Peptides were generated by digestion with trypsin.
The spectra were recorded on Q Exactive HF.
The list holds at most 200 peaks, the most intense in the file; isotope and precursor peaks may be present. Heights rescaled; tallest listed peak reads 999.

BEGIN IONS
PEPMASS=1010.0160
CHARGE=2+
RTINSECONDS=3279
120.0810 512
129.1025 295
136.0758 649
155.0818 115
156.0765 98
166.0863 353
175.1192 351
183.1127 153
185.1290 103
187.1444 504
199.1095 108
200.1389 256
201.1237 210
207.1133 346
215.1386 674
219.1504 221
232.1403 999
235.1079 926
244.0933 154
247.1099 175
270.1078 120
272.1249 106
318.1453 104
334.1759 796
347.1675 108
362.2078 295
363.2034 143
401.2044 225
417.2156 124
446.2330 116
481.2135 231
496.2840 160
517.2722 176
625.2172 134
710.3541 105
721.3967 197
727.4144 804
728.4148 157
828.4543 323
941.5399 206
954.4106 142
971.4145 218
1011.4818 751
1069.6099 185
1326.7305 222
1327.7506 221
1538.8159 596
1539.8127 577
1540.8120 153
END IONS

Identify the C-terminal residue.
R, arginine.

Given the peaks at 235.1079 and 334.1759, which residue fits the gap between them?
A difference of 99.0680 is observed; it matches valine (V), residue mass 99.0684.

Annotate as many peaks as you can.
175.1192 (y1), 232.1403 (y2), 347.1675 (y3), 446.2330 (y4), 517.2722 (y5), 727.4144 (y7), 828.4543 (y8), 941.5399 (y9), 1069.6099 (y10), 1326.7305 (y13), 1538.8159 (y15), 235.1079 (b2), 334.1759 (b3), 481.2135 (b4), 417.2156 (b4-CH4SO), 207.1133 (a2), 183.1127 (internal-SI-H2O), 185.1290 (internal-IA), 187.1444 (internal-LT-CO), 199.1095 (internal-TP), 201.1237 (internal-SI), 215.1386 (internal-LT), 247.1099 (internal-VM[Oxidation]), 270.1078 (internal-PDG), 272.1249 (internal-VDG), 318.1453 (internal-AVM[Oxidation]), 136.0758 (imm(Y)), 728.4148 (y7 M+1), 1539.8127 (y15 M+1), 1540.8120 (y15 M+2)

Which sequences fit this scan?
{"YAVM[Oxidation]PDGSIQLTPIAVDGR": "confident"}